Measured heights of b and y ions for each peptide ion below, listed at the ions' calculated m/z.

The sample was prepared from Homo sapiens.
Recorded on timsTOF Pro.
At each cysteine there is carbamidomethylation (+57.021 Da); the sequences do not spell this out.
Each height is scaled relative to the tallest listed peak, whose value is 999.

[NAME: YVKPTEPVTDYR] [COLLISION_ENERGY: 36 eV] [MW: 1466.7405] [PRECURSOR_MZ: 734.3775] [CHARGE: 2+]
m/e          I            annotation
263.139      287          b2
338.182      488          y2
391.234      165          b3
453.209      40           y3
488.287      228          b4
653.325      214          y5
718.377      231          b6
750.378      521          y6
879.421      231          y7
980.468      145          y8
1077.521     999          y9
1130.573     155          b10
1205.616     234          y10
END

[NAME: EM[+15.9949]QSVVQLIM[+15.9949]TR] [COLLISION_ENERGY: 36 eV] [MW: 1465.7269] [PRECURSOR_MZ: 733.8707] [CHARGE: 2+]
m/e          I            annotation
423.202      828          y3
536.286      999          y4
649.370      868          y5
690.313      631          b6
777.429      579          y6
818.371      697          b7
876.497      670          y7
975.566      263          y8
1190.656     460          y10
1337.692     683          y11
END

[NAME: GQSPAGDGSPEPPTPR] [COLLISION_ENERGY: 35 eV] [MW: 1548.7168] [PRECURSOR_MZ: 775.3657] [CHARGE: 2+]
m/e          I            annotation
272.172      467          y2
273.119      279          b3
370.172      236          b4
373.219      94           y3
441.209      266          b5
470.272      283          y4
498.231      450          b6
567.325      999          y5
613.258      124          b7
670.279      154          b8
696.367      249          y6
757.311      416          b9
793.420      373          y7
880.452      141          y8
937.474      214          y9
983.406      189          b11
1052.501     219          y10
1109.522     120          y11
1180.559     51           y12
1277.612     99           y13
1278.560     193          b14
1364.644     163          y14
END

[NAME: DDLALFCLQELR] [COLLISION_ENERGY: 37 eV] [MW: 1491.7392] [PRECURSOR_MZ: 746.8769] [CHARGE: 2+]
m/e          I            annotation
344.145      999          b3
415.182      598          b4
417.246      345          y3
528.266      471          b5
545.304      169          y4
658.388      225          y5
675.335      373          b6
818.419      183          y6
835.365      267          b7
948.450      408          b8
965.487      598          y7
1078.571     380          y8
1149.609     359          y9
1318.635     514          b11
END

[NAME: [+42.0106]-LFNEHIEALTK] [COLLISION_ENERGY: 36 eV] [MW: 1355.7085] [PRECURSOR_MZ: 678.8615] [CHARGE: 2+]
m/e          I            annotation
248.160      999          y2
303.170      933          b2
361.245      620          y3
417.213      496          b3
432.282      984          y4
546.256      350          b4
561.324      817          y5
674.408      481          y6
683.315      423          b5
796.399      160          b6
811.467      460          y7
925.441      350          b7
940.510      846          y8
996.479      401          b8
1054.553     211          y9
1109.563     233          b9
1201.621     335          y10
END

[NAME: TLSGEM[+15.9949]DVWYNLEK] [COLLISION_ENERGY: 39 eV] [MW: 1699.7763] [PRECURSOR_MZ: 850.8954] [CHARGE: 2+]
m/e          I            annotation
215.139      279          b2
276.155      573          y2
389.239      543          y3
503.282      999          y4
635.271      389          b6
666.346      353          y5
750.297      573          b7
849.366      198          b8
852.425      448          y6
951.493      213          y7
1035.445     419          b9
1066.520     228          y8
1399.620     235          y11
END